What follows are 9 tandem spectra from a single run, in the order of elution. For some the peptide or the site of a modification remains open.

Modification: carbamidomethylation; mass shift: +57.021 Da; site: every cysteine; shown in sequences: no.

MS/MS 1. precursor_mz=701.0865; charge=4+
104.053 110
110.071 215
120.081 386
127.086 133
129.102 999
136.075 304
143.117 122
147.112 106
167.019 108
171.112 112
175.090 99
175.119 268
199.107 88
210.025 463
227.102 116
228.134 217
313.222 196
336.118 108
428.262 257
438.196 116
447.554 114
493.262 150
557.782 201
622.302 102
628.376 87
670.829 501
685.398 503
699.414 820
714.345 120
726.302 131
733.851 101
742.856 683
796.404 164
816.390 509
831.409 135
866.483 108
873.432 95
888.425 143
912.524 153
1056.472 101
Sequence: AMKPPGGESSNLFGSPEEATPSSRPNR picked at isotope +1 - very likely, 85% or AMKPPGGESSN(deam)LFGSPEEATPSSRPNR - long shot, 5%
Deamidation and a 13C precursor both add about 1 Da.
Modifications: none
Elemental formula: C117H186N36O42S
Cleavages seen: 9 of 26
Fragment ions, taking the likeliest candidate:
104.053: M immonium
120.081: F immonium
175.090: a2
175.119: y1
438.196: internal PPGGE
447.554: y12 3+
493.262: y9 2+
557.782: y10 2+
622.302: y11 2+
670.829: y12 2+
714.345: y13 2+
733.851: y14-H2O 2+
742.856: y14 2+
796.404: y7-NH3
816.390: y15 2+
1056.472: b11

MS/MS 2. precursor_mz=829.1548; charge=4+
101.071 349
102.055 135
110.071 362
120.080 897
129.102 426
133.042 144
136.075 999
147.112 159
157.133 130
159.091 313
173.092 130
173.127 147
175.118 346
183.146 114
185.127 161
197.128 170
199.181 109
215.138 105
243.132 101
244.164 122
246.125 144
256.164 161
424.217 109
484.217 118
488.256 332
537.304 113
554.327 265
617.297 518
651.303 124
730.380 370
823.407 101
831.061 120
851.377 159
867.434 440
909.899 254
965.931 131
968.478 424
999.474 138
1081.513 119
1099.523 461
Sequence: AALANLCIGDVITAIDGENTSNMTHLEAQNR picked at isotope +1 - very likely, 85% or other - long shot, 15%
Modifications: only the fixed ones
Elemental formula: C136H226N42O50S2
Cleavages seen: 10 of 30
Fragment ions:
101.071: Q immonium
102.055: E immonium
110.071: H immonium
133.042: C(cam) immonium
157.133: internal AL-CO
173.092: internal TA
175.118: y1
185.127: internal AL
197.128: internal IT-H2O
215.138: internal IT
243.132: internal LE
256.164: b3
424.217: b5-NH3
488.256: y4
537.304: b6-NH3
554.327: b6
617.297: y5
730.380: y6
851.377: y15 2+
867.434: y7
968.478: y8
1099.523: y9

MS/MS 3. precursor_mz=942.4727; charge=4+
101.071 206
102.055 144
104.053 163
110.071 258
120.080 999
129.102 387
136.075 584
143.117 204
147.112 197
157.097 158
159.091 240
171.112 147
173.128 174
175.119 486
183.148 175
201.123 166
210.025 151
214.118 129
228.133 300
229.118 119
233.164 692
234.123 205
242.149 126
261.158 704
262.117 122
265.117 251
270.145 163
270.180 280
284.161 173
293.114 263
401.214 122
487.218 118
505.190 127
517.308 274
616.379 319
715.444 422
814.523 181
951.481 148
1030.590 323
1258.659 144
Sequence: LFVGGLNFNTDEQALEDHFSSFGPISEVVVVKDR picked at isotope +1 - long shot, 30% or LFVGGLNFN(deam)TDEQALEDHFSSFGPISEVVVVKDR - long shot, 10% or LFVGGLN(deam)FNTDEQALEDHFSSFGPISEVVVVKDR - long shot, 10% or LFVGGLNFNTDEQ(deam)ALEDHFSSFGPISEVVVVKDR - long shot, 5% or other - toss-up, 45%
Fragment ions, taking the likeliest candidate:
101.071: Q immonium
102.055: E immonium
110.071: H immonium
120.080: F immonium
129.102: internal VG-CO
143.117: internal GL-CO
157.097: internal VG
171.112: internal GL
173.128: internal IS-CO
175.119: y1
201.123: internal IS
214.118: internal VGG
228.133: internal LN
229.118: internal EV
233.164: a2
234.123: internal NF-CO
261.158: b2
262.117: internal NF
401.214: y3-NH3
517.308: y4
616.379: y5
715.444: y6
814.523: y7
1030.590: y9

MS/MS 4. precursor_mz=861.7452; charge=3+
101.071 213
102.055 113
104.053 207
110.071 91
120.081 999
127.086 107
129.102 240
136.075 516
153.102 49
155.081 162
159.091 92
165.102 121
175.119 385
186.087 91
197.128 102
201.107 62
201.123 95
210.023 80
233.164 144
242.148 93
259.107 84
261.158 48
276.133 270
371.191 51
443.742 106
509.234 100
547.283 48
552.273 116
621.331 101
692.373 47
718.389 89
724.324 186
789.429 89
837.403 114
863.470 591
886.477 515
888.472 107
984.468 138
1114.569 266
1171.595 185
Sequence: FQLQEVMMEFQGPMPAGMLIER picked at isotope +1 - likely, 75% or FQLQ(deam)EVMMEFQGPMPAGMLIER - long shot, 10% or FQLQEVMMEFQ(deam)GPMPAGMLIER - long shot, 5%
Fragment ions, taking the likeliest candidate:
101.071: Q immonium
102.055: E immonium
104.053: M immonium
120.081: F immonium
127.086: internal GP-CO
155.081: internal GP
175.119: y1
186.087: internal QG
242.148: internal QL
259.107: b2-NH3
276.133: b2
371.191: internal LQE
443.742: y8 2+
718.389: y6
789.429: y7
886.477: y8
1114.569: y10
1171.595: y11

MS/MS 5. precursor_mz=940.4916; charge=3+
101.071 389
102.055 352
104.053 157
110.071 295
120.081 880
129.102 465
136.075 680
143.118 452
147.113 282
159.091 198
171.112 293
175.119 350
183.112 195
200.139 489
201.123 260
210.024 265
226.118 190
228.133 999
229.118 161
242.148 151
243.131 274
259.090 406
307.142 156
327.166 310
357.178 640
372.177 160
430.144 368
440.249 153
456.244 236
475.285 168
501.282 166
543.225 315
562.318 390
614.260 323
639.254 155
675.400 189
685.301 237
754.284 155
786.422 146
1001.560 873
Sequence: NLEVLNFFNNQIEELPTQISSLQK picked at isotope +1 - likely, 70% or NLEVLNFFNN(deam)QIEELPTQISSLQK - long shot, 5% or other - long shot, 25%
Fragment ions, taking the likeliest candidate:
101.071: Q immonium
102.055: E immonium
120.081: F immonium
129.102: y1-H2O
147.113: y1
183.112: internal IS-H2O
200.139: a2
201.123: internal IS
228.133: b2
229.118: internal EV
242.148: internal QI
243.131: internal LE
259.090: internal EE
327.166: internal PTQ
357.178: b3
372.177: internal IEE
440.249: internal LPTQ
456.244: b4
475.285: y4
501.282: y9 2+
562.318: y5
675.400: y6
1001.560: y9

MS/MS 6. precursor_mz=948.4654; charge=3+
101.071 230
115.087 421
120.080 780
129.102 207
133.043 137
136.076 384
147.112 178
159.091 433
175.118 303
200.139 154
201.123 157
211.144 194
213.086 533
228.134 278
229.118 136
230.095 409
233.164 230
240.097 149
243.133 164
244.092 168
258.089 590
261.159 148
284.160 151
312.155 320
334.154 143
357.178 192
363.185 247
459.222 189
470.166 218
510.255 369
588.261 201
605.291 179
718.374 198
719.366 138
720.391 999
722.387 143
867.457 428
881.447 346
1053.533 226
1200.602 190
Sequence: IFTENIVEQPCPDVFWFPIFSEK picked at isotope +1 - very likely, 90%
Modifications: only the fixed ones
Elemental formula: C136H192N28O37S
Cleavages seen: 10 of 22
Fragment ions:
101.071: Q immonium
120.080: F immonium
129.102: y1-H2O
133.043: C(cam) immonium
147.112: y1
159.091: W immonium
200.139: internal NI-CO
201.123: internal VE-CO
211.144: internal PI
213.086: internal PD
228.134: internal NI
229.118: internal VE
230.095: internal PC-CO
233.164: a2
244.092: internal EN
258.089: internal PC
261.159: b2
312.155: internal PDV
334.154: internal FW
357.178: internal ENI
363.185: y3
459.222: internal PDVF
470.166: internal PCPD
510.255: y4
588.261: b5-NH3
605.291: b5
718.374: b6
720.391: y6
867.457: y7
1053.533: y8
1200.602: y9

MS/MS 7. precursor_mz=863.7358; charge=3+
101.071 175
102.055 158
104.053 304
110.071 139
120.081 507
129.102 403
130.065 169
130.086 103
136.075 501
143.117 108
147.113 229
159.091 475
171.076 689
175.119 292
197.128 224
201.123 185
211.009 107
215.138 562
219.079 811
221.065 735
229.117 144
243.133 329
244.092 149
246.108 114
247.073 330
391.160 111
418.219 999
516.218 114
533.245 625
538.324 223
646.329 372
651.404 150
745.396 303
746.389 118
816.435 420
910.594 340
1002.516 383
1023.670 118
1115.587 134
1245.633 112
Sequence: DMSGTMGFNEFKELWAVLN(deam)GWR - very likely, 90%
Modifications: deamidation on N19
Elemental formula: C117H169N29O34S2
Cleavages seen: 9 of 21
Fragment ions:
102.055: E immonium
104.053: M immonium
120.081: F immonium
159.091: W immonium
175.119: y1
201.123: internal LN(deam)-CO
215.138: internal EL-CO
219.079: a2
229.117: internal LN(deam)
243.133: internal EL
244.092: internal NE
246.108: internal SGT
247.073: b2
391.160: internal FNE
418.219: y3
516.218: y4-NH3
533.245: y4
646.329: y5
745.396: y6
816.435: y7
1002.516: y8
1115.587: y9

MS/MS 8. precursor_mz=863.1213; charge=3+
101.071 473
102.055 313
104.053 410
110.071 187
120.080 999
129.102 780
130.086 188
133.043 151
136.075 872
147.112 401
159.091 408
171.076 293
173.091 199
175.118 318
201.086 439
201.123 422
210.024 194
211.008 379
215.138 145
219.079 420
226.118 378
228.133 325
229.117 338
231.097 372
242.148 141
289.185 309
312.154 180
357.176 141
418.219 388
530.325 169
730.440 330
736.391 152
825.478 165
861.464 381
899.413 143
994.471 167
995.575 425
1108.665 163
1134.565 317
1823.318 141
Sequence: AEVQNLGGELVVSGVDSAMSLIQAAK picked at isotope +1 - toss-up, 45% or AEVQN(deam)LGGELVVSGVDSAMSLIQAAK - long shot, 5% or other - toss-up, 50%
Deamidation and a 13C precursor both add about 1 Da.
Fragment ions, taking the likeliest candidate:
101.071: Q immonium
102.055: E immonium
104.053: M immonium
129.102: y1-H2O
130.086: y1-NH3
147.112: y1
173.091: a2
201.086: b2
201.123: y2-NH3
228.133: internal LGG
289.185: y3
357.176: internal EVQ
530.325: y5
730.440: y7
994.471: b10-NH3
1134.565: y11

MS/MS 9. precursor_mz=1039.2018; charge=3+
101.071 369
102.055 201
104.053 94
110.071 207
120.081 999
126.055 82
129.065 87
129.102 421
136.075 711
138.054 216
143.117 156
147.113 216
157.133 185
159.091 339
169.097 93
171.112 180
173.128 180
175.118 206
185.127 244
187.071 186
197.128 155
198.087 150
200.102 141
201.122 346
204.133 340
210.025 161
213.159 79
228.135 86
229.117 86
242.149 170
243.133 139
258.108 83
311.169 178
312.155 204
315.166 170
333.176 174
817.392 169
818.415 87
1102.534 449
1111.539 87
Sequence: AIAQSQSVQESLESLLQSIGEVEQNLEGK picked at isotope +1 - toss-up, 60% or other - toss-up, 40%
Fragment ions:
101.071: Q immonium
102.055: E immonium
129.102: y1-H2O
147.113: y1
157.133: a2
185.127: b2
204.133: y2
315.166: y3-H2O
333.176: y3
817.392: y7
1102.534: y10
1111.539: b11-H2O

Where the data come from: The analysed material came from Homo sapiens. Culture supernatants and isolated exosomes from mock- or RSV-infected epithelial cells; quantitative shotgun proteomics on a Q Exactive. Proteins were digested with trypsin. Which fragmentation method? HCD.